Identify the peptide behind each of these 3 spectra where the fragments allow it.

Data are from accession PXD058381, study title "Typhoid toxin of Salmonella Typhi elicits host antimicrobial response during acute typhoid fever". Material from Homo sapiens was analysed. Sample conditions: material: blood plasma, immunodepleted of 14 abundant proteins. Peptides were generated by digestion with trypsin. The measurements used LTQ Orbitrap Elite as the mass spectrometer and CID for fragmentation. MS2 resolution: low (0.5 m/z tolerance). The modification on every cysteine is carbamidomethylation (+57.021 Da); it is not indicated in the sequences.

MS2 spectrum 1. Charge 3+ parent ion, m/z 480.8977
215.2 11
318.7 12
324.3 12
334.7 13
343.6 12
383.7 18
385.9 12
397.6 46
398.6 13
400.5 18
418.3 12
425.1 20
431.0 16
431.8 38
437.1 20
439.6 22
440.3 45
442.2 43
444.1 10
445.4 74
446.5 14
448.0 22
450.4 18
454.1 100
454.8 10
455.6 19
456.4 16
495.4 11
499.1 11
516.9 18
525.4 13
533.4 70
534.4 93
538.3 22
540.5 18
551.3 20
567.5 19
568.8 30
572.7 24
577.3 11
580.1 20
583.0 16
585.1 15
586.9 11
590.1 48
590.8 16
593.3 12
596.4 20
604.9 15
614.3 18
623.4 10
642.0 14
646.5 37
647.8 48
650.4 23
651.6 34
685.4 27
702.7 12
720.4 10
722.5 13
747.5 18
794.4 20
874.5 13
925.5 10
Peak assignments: 534.4 -> y4; 215.2 -> b2 +VD; 454.1 -> b8²⁺; 577.3 -> b10²⁺ +DM; 445.4 -> b8-H2O²⁺; 324.3 -> b6²⁺ or y5²⁺; 397.6 -> b7²⁺ or y6²⁺; 794.4 -> b7 or y6
Proposed peptide: VDEFVGM(+15.99)LDMLR
Confidence in the match: moderate
Next best: nothing close

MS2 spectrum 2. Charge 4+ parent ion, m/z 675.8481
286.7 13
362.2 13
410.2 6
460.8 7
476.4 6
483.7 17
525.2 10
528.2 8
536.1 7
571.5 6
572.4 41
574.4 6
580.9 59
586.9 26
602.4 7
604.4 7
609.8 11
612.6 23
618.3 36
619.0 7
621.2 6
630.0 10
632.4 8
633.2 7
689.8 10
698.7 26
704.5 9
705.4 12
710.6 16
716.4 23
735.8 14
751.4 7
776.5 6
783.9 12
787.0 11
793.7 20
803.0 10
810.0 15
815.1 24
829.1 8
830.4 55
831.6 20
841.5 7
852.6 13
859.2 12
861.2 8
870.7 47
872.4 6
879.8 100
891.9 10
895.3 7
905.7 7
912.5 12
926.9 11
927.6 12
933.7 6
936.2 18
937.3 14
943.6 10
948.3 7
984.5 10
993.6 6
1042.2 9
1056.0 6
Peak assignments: 362.2 -> y3 +SQK; 572.4 -> y5 +PI; 286.7 -> y5²⁺; 716.4 -> y7 +GS; 830.4 -> y8 +N; 943.6 -> y9 +I; 859.2 -> y16²⁺; 984.5 -> b8; 879.8 -> b15²⁺; 936.2 -> b16²⁺ +I; 870.7 -> b15-H2O²⁺; 926.9 -> b16-H2O²⁺; 1056.0 -> b19-H2O²⁺; 831.6 -> y8 13C
Proposed peptide: EKPKCVEISCKSPDVINGSPISQK
Confidence in the match: high
Next best: nothing close
Theoretical neutral mass: 2699.3622 Da; Error: +0.4 ppm; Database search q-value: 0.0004; Protein's organism: Homo sapiens; Residues whose order the peaks leave open: E1-I8, S9-V15, G18-S19, P20-I21, S22-K24

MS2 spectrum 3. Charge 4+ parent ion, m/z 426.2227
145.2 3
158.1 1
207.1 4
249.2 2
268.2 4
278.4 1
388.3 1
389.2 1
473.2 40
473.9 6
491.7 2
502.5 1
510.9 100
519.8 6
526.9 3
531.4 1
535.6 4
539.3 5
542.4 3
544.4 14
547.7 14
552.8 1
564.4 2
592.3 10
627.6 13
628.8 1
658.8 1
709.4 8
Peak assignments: no ion series assigned
Proposed peptide: no confident match